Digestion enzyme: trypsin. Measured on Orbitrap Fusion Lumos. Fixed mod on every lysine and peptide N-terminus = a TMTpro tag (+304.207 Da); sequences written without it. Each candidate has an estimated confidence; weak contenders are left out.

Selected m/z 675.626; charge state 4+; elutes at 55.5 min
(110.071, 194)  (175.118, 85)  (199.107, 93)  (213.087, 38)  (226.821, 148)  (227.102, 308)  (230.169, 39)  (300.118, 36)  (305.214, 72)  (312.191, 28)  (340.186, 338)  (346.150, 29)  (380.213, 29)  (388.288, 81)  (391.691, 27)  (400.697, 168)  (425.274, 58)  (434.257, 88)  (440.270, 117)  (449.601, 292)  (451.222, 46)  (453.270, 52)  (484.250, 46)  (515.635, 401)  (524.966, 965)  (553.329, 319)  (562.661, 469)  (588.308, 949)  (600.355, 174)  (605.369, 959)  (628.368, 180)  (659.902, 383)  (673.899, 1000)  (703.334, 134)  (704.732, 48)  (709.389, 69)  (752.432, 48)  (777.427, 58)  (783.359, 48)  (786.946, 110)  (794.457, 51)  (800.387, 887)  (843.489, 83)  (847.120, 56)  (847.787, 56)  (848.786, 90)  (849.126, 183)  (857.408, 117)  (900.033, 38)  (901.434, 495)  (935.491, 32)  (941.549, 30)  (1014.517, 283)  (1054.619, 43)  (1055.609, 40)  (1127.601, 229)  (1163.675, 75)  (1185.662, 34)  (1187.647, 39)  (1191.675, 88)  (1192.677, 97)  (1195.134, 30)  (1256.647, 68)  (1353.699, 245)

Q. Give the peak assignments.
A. 175.118 y1 +R | 588.308 y5 | 703.334 y6 +D | 800.387 y7 +P | 400.697 y7^2 | 901.434 y8 +T | 451.222 y8^2 | 1014.517 y9 +I | 1127.601 y10 +L | 1256.647 y11 +E | 1353.699 y12 +P | 434.257 b1 +E | 777.427 b4 +LET | 605.369 b5^2 +K | 673.899 b6^2 +H | 449.601 b6^3 | 786.946 b8^2 +PE | 524.966 b8^3 | 843.489 b9^2 +L | 562.661 b9^3 | 900.033 b10^2 +I | 600.355 b10^3 | 704.732 b13^3 +TPD | 484.250 y4-NH3 | 783.359 y7-NH3 | 391.691 y7-H2O^2 | 941.549 b11-H2O^2 | 199.107 internal-TP | 213.087 internal-PD | 227.102 internal-PE | 300.118 internal-PDS | 312.191 internal-ITP | 340.186 internal-PEL | 425.274 internal-LITP | 453.270 internal-PELI | 110.071 imm. H | 305.214 whole tag

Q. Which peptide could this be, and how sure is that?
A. ELETKHPELITPDSPTQR
Confidence in the match: 99%
Could also be: none found

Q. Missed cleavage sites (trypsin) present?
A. 1 missed: after K5.

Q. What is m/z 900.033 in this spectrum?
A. The ion b10^2 accounts for m/z 900.033: the first 10 residues (ELETKHPELI), charge 2+.